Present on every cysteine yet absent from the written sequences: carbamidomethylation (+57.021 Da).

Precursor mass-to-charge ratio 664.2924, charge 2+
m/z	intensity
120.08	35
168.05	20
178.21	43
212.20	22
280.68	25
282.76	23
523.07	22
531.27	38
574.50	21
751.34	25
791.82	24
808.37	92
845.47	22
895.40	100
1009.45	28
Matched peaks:
531.27	y4
751.34	y6
808.37	y7
895.40	y8
1009.45	y9
120.08	imm. F
Rank 1: FGNNSGGYNQNR - 90%
Modified residues: none | Theoretical neutral mass: 1326.5701 Da | Backbone bonds with an ion: 5 of 11 | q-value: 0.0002 | Protein's organism: Trichoplusia ni | Observed mass: 1326.570 Da | Stretches of unproven order: F1-N3, G7-Y8, N9-R12

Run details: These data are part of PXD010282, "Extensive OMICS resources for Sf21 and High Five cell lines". The study's record names Spodoptera frugiperda and Trichoplusia ni. The sample: strain: High Five; material: cells; extract: tryptic peptides, high pH reversed-phase prefractionated; method: MaxQuant Andromeda peak list, HCD FTMS. Proteins were subjected to digestion with trypsin. Fragments with a clear isotope pattern were recalculated as singly charged ions.